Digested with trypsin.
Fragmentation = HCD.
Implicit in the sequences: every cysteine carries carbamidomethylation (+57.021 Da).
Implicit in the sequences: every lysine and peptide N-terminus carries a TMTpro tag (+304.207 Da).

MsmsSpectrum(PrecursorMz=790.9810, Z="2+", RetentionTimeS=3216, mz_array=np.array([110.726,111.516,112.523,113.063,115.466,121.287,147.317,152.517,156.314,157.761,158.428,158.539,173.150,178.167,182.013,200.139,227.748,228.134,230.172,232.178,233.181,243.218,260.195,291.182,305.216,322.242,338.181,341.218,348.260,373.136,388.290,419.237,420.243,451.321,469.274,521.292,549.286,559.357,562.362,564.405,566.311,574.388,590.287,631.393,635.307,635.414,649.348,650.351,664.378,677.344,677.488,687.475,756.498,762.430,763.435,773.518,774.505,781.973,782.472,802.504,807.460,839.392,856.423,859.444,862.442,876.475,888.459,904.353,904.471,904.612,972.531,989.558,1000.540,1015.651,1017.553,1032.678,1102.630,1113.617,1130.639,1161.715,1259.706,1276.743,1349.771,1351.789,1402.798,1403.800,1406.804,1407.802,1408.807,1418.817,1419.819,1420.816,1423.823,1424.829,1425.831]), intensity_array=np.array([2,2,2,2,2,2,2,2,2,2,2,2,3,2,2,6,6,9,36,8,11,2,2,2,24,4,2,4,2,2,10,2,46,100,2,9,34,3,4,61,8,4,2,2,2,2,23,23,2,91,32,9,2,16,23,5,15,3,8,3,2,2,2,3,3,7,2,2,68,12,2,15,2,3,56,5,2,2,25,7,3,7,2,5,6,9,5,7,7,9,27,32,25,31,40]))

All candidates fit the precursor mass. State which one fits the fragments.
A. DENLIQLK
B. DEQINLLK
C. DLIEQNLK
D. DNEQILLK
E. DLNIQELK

B; DEQINLLK.

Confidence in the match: firm
Fragment matches: 200.139 int. IN-CO; 228.134 int. IN; 305.216 intact tag; 341.218 int. INL; 420.243 b1; 451.321 y1; 521.292 a2; 549.286 b2; 564.405 y2; 649.348 a3; 677.344 b3; 677.488 y3; 773.518 y4-H2O; 774.505 y4-NH3; 781.973 precursor-H2O(2+); 782.472 precursor-NH3(2+); 876.475 a5; 904.471 b5; 904.612 y5; 989.558 a6; 1000.540 b6-NH3; 1015.651 y6-NH3; 1017.553 b6; 1032.678 y6; 1113.617 b7-NH3; 1130.639 b7; 1161.715 y7